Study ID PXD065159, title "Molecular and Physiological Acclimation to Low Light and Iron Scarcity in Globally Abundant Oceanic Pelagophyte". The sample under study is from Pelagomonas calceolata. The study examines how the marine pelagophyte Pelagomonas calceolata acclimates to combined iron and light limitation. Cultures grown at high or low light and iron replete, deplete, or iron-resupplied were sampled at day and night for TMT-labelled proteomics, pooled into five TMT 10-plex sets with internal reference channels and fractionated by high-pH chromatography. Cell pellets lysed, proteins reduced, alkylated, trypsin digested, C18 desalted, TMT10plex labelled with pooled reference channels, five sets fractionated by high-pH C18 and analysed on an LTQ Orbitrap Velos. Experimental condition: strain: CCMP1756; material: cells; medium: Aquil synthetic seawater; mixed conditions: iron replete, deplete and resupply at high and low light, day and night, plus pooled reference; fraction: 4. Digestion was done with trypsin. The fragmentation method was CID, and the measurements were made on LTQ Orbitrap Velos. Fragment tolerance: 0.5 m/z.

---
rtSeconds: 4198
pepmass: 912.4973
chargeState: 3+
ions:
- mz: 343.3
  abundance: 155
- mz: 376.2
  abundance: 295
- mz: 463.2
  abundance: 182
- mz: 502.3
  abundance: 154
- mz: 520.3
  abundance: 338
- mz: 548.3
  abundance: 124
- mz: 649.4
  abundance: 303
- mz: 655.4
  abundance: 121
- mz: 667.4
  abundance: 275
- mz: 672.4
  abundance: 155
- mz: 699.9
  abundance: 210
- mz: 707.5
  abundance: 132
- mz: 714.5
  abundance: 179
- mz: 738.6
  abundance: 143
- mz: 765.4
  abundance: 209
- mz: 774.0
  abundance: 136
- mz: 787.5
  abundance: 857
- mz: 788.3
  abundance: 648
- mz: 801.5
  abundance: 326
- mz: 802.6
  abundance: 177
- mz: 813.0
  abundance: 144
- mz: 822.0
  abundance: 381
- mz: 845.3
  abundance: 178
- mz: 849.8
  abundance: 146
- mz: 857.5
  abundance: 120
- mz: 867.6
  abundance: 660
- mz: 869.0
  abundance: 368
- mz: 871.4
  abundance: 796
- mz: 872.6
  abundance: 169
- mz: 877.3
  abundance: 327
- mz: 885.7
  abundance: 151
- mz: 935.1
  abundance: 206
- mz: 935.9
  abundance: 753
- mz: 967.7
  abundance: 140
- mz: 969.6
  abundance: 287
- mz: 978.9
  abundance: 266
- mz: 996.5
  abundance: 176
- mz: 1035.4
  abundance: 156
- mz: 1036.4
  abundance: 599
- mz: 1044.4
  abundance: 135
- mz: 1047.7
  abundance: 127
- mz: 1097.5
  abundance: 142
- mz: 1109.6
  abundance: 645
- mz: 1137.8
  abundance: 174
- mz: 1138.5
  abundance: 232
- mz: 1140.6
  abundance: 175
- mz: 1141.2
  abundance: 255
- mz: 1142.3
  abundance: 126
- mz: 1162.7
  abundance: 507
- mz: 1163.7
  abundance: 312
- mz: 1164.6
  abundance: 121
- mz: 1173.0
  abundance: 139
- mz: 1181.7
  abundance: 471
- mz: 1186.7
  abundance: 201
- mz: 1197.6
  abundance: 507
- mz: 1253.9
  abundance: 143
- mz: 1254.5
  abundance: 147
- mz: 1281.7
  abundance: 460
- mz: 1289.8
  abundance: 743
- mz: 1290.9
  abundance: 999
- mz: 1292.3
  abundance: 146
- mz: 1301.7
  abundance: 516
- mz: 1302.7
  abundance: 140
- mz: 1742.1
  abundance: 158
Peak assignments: y1 at 376.2 | y3 at 548.3 | y4 at 649.4 | y6 at 867.6 | y10(2+) at 787.5 | y11(2+) at 845.3 | y15(2+) at 1097.5 | y16(2+) at 1140.6 | y17(2+) at 1197.6 | b1 at 343.3 | b4 at 672.4 | b5 at 801.5 | b7 at 1047.7 | b8 at 1162.7 | b9(2+) at 655.4 | b11(2+) at 877.3 | b12(2+) at 935.1 | b13(2+) at 978.9 | b14(2+) at 1044.4 | b13-H2O(2+) at 969.6 | a6 at 872.6 | b5 M+1 at 802.6 | b8 M+1 at 1163.7
Possible identities:
1. [TMT6plex]-LLSEEVFDFSK[TMT6plex]DSMTTAK[TMT6plex], very strong, 99%
Precursor error: -0.3 ppm
Intensity explained: 35%
Cleavages seen: 14 of 17
Organism: Pelagomonas calceolata
Stretches of unproven order: V6-F7, S10-K11, T16-A17